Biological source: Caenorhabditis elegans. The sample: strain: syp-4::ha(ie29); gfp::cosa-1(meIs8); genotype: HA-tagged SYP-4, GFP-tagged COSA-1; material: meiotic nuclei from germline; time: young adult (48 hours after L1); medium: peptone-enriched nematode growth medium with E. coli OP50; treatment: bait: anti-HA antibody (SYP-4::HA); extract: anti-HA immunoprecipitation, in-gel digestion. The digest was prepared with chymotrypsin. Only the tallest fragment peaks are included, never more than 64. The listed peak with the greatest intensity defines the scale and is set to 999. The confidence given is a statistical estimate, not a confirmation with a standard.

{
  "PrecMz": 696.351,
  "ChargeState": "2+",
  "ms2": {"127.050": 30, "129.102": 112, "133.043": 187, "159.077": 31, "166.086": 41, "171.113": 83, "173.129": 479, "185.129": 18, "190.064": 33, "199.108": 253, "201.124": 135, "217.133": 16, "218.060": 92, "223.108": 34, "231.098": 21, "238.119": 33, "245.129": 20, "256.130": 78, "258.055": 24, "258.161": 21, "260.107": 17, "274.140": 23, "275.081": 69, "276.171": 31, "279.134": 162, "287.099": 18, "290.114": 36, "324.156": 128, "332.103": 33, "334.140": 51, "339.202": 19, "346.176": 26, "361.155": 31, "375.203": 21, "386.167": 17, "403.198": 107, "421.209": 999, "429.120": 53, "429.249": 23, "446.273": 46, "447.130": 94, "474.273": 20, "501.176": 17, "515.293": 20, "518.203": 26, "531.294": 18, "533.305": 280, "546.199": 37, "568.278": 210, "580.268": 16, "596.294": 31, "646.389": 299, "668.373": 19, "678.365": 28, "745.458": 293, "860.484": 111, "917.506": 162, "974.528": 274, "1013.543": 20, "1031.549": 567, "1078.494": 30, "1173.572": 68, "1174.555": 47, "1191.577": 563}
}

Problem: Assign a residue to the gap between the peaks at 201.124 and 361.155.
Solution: Between the peaks lies a gap of 160.031, matching cysteine (C) with carbamidomethylation, for which the residue mass is 160.031.

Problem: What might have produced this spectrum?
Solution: TVC(+57.02)GGGDVISRTGL
Est. probability: 0.99

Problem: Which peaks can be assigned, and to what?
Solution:
| m/z | ion |
|---|---|
| 1031.549 | y(11) |
| 1191.577 | y(12) |
| 173.129 | a(2) |
| 646.389 | y(6) |
| 745.458 | y(7) |
| 533.305 | y(5) |
| 974.528 | y(10) |
| 133.043 | imm(C(cam)) |
| 917.506 | y(9) |
| 201.124 | b(2) |
| 860.484 | y(8) |
| 218.060 | C(+57.02)G internal |
| 171.113 | y(2)-H2O |
| 275.081 | C(+57.02)GG internal |
| 1173.572 | y(12)-H2O |
| 1174.555 | y(12)-NH3 |
| 446.273 | y(4) |
| 332.103 | C(+57.02)GGG internal |
| 190.064 | C(+57.02)G-CO internal |
| 361.155 | b(3) |
| 159.077 | TG internal |
| 596.294 | y(12) 2+ |
| 429.249 | y(4)-NH3 |
| 1013.543 | y(11)-H2O |
| 515.293 | y(5)-H2O |
| 287.099 | GGGD internal |
| 260.107 | VC(+57.02) internal |

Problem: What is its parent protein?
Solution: Homogentisate 1,2-dioxygenase (hgo-1, Q9Y041), residues 121 to 134.

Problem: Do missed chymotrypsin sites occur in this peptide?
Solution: Missed cleavages: none.